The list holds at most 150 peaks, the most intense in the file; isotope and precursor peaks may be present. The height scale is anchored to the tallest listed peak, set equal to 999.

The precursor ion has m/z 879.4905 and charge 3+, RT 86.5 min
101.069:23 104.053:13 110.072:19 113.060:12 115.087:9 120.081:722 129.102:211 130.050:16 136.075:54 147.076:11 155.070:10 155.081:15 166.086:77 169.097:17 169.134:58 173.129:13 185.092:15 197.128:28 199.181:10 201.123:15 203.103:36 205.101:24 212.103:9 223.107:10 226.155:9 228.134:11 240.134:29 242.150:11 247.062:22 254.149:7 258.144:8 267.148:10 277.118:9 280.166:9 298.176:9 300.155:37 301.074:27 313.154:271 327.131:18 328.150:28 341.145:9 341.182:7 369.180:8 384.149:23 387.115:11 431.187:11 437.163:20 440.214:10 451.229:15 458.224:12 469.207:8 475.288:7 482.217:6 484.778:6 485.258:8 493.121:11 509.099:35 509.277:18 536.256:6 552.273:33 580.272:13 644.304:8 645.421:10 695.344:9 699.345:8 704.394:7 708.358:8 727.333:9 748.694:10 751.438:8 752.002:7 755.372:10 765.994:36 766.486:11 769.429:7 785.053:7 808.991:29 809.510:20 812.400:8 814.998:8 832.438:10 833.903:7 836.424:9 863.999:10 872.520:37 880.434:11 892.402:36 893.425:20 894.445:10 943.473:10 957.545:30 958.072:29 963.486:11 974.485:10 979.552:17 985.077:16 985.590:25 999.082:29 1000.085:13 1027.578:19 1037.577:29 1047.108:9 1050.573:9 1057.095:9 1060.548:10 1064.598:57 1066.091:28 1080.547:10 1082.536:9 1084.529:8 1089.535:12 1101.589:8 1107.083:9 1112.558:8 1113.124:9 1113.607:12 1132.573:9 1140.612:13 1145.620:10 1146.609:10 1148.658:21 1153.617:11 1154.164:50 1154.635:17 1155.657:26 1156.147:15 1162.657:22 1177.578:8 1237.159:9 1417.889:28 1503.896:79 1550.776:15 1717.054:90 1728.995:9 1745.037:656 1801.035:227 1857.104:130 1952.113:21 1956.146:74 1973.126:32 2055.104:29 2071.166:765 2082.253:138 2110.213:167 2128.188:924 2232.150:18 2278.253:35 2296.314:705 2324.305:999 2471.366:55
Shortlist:
* (ac)-GDLPGLVRLSIALRIQPNDGPVFF (90%)
PTMs: acetylation on the N-terminus | Error: +0.4 ppm | Bonds covered: 10 of 23 | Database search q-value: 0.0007 | From protein: CB1 cannabinoid receptor-interacting protein 1 (Cnrip1, Q5M8N0) | Species: Mus musculus | Order not shown by the fragments: G1-L3, P4-R14, P17-N18
Ions assigned: 166.086 [y1+], 313.154 [y2+], 509.277 [y4+], 328.150 [b3+], 1503.896 [b14+], 808.991 [b15++], 1745.037 [b16+], 1956.146 [b18+], 2071.166 [b19+], 2128.188 [b20+], 1064.598 [b20++], 1113.124 [b21++], 2324.305 [b22+], 1162.657 [b22++], 2471.366 [b23+], 1027.578 [b19-NH3++], 300.155 [a3+], 1717.054 [a16+], 2296.314 [a22+], 155.081 [internal-PG], 169.134 [internal-PV-CO], 173.129 [internal-LS-CO], 197.128 [internal-PV], 201.123 [internal-LS], 212.103 [internal-PN], 242.150 [internal-IQ], 254.149 [internal-GPV], 327.131 [internal-PND], 384.149 [internal-PNDG], 580.272 [internal-PNDGPV], 101.069 [immonium Q], 120.081 [immonium F]

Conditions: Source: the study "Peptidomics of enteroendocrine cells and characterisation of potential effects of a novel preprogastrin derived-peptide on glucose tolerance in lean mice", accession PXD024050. Source species: Mus musculus. Was there a digestion step? No, the peptides were measured without protease treatment. Spectrometer: Q Exactive.